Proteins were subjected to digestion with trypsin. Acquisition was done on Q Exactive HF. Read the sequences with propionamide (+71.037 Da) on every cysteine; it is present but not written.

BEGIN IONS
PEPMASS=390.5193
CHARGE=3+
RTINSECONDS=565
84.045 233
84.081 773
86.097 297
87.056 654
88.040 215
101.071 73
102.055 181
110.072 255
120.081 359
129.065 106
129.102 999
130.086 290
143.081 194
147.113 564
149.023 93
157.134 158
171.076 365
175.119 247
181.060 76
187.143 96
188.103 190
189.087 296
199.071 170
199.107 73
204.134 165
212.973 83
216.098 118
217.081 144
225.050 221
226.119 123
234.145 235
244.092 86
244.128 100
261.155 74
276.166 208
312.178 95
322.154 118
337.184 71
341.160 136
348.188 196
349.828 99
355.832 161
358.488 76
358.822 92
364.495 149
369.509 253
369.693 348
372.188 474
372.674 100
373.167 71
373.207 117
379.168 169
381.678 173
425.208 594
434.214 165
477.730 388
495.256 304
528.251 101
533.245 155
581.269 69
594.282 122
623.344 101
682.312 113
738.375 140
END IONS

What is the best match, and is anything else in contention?
NTSEDKFNSK [99%]

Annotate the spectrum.
129.10 y1-H2O
84.08 Imm-K-NH3
87.06 a1
425.21 y7-H2O^2
147.11 y1
477.73 y8^2
120.08 Imm-F
369.69 y6^2
495.26 y4
130.09 y1-NH3
234.15 y2
84.05 Imm-E-H2O
88.04 Imm-D
348.19 y3
188.10 a2
102.06 Imm-E
199.07 b2-NH3
434.21 y7^2
738.38 y6
216.10 b2
528.25 y9^2
623.34 y5
312.18 y5^2

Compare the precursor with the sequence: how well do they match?
0.0 ppm, based on a calculated m/z of 390.5193.

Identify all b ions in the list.
b2.

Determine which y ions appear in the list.
y1, y2, y3, y4, y5, y6, y7, y8 and y9.